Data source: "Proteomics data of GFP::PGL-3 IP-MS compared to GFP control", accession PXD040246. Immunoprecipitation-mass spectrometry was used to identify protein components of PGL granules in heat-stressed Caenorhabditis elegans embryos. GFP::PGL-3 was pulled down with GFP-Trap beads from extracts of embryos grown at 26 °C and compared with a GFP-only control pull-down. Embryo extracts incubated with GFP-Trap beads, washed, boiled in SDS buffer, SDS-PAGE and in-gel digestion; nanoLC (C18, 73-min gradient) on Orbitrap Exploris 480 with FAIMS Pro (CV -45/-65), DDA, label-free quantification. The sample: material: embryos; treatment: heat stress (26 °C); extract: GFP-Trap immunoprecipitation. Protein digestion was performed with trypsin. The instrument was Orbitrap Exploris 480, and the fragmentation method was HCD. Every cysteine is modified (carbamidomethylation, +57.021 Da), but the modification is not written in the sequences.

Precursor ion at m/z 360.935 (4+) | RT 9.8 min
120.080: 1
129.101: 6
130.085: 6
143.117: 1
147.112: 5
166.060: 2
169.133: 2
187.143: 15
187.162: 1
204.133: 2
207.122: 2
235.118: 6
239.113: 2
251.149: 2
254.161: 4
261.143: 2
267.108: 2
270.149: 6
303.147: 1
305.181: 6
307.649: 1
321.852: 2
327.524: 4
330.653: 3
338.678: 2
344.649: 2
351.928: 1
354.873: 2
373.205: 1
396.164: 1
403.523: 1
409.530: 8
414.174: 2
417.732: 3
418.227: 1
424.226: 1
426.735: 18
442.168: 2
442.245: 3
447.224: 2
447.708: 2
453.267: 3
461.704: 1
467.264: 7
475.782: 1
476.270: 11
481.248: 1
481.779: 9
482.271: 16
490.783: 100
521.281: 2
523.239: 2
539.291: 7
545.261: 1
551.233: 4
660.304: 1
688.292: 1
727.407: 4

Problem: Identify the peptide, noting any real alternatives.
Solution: TLHEFHHPHTGK [secure, 99%]

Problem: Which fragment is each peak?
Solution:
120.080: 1 [immonium F]
129.101: 6 [y_1-H2O]
130.085: 6 [y_1-NH3]
143.117: 1 [unknown]
147.112: 5 [y_1]
166.060: 2 [unknown]
169.133: 2 [unknown]
187.143: 15 [a_2]
187.162: 1 [unknown]
204.133: 2 [y_2]
207.122: 2 [unknown]
235.118: 6 [unknown]
239.113: 2 [unknown]
251.149: 2 [unknown]
254.161: 4 [unknown]
261.143: 2 [y_5-H2O++]
267.108: 2 [unknown]
270.149: 6 [y_5++]
303.147: 1 [unknown]
305.181: 6 [y_3]
307.649: 1 [unknown]
321.852: 2 [unknown]
327.524: 4 [unknown]
330.653: 3 [unknown]
338.678: 2 [y_6++]
344.649: 2 [unknown]
351.928: 1 [unknown]
354.873: 2 [unknown]
373.205: 1 [unknown]
396.164: 1 [int. HEF-H2O]
403.523: 1 [unknown]
409.530: 8 [y_10+++]
414.174: 2 [int. HEF]
417.732: 3 [unknown]
418.227: 1 [unknown]
424.226: 1 [y_4-H2O]
426.735: 18 [unknown]
442.168: 2 [unknown]
442.245: 3 [unknown]
447.224: 2 [y_11+++]
447.708: 2 [unknown]
453.267: 3 [unknown]
461.704: 1 [unknown]
467.264: 7 [unknown]
475.782: 1 [unknown]
476.270: 11 [unknown]
481.248: 1 [unknown]
481.779: 9 [unknown]
482.271: 16 [unknown]
490.783: 100 [unknown]
521.281: 2 [y_5-H2O]
523.239: 2 [unknown]
539.291: 7 [y_5]
545.261: 1 [y_9++]
551.233: 4 [int. HEFH]
660.304: 1 [unknown]
688.292: 1 [unknown]
727.407: 4 [unknown]

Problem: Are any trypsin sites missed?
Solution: None were missed.